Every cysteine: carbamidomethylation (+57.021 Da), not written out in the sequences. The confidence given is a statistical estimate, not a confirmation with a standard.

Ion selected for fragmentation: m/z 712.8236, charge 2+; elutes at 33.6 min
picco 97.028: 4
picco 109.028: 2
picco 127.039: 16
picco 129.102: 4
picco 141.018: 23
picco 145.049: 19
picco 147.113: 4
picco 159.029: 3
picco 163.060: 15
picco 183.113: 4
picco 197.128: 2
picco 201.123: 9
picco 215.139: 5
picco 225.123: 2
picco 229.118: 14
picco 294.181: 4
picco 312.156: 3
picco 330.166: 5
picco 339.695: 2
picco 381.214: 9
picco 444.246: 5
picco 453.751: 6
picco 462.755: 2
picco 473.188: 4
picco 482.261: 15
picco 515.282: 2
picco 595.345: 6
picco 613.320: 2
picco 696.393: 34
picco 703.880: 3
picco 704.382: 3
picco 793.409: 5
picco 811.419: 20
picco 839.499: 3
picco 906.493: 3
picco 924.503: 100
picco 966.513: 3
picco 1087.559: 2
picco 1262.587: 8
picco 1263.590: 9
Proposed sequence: LDSIPTDEYDEK, weak, 60%
Labelled peaks:
147.113 → y1
229.118 → b2
129.102 → y1-H2O
201.123 → a2

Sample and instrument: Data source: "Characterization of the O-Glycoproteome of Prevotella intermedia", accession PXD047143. Sample source (organism): Prevotella intermedia ATCC 25611 = DSM 20706. The sample: strain: ATCC 25611. Protease used: trypsin. These spectra were measured on Orbitrap Fusion Lumos.